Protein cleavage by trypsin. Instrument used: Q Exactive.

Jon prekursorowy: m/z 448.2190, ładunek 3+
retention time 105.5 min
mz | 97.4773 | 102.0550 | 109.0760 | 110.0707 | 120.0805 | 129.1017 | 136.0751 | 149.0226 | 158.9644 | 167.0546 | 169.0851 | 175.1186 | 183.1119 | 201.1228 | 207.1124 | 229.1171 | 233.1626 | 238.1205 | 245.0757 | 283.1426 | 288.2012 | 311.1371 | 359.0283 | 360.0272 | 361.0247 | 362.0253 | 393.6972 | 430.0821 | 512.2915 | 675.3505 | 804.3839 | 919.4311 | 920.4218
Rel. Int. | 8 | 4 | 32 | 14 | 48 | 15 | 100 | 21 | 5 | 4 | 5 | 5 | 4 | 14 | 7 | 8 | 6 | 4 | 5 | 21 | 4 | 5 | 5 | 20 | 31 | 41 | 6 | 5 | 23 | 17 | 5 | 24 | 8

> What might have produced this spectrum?
YFLDEYSHLR
Chance of being right: 0.99

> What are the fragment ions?
136.0751 (Imm-Y); 120.0805 (Imm-F); 919.4311 (y7); 512.2915 (y4); 283.1426 (a2); 675.3505 (y5); 110.0707 (Imm-H); 201.1228 (int. LD-CO); 229.1171 (int. LD); 393.6972 (y6-H2O++); 245.0757 (int. DE); 804.3839 (y6); 311.1371 (b2); 175.1186 (y1); 288.2012 (y2); 102.0550 (Imm-E)